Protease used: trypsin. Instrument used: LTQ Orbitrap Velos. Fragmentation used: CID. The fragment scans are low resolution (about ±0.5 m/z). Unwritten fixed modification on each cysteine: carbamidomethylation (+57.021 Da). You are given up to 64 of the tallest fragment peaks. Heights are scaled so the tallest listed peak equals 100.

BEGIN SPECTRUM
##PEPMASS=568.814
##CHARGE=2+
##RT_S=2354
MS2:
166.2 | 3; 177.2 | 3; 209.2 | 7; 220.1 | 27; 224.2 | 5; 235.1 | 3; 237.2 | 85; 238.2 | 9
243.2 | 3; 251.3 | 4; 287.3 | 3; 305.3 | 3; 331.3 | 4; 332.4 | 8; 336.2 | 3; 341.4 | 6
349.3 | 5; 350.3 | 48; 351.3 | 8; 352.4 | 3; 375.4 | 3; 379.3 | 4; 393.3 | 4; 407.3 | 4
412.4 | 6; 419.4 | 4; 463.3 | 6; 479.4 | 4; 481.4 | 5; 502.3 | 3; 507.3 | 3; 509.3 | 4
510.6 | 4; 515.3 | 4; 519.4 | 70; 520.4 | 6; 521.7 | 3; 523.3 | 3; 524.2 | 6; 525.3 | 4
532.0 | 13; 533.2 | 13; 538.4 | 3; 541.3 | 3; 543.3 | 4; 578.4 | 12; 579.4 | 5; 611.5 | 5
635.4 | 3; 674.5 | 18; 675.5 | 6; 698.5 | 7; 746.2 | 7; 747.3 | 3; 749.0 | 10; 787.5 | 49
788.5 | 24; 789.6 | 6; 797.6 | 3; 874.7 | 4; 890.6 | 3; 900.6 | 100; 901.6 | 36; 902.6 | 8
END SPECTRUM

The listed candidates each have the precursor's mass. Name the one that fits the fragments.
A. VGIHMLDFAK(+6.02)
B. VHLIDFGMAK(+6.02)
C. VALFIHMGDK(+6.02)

Best fit: B
Matched b and y ion counts: 4 for A, 10 for B and 2 for C.

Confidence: 0.99
Annotated peaks: [(209.2, "a(2)"), (224.2, "y(2)"), (237.2, "b(2)"), (350.3, "b(3)"), (351.3, "b(3) isotope"), (412.4, "y(4)"), (463.3, "b(4)"), (519.4, "y(9)++"), (578.4, "b(5)"), (579.4, "b(5) isotope"), (674.5, "y(6)"), (675.5, "y(6) isotope"), (787.5, "y(7)"), (788.5, "y(7) isotope"), (900.6, "y(8)"), (901.6, "y(8) isotope")]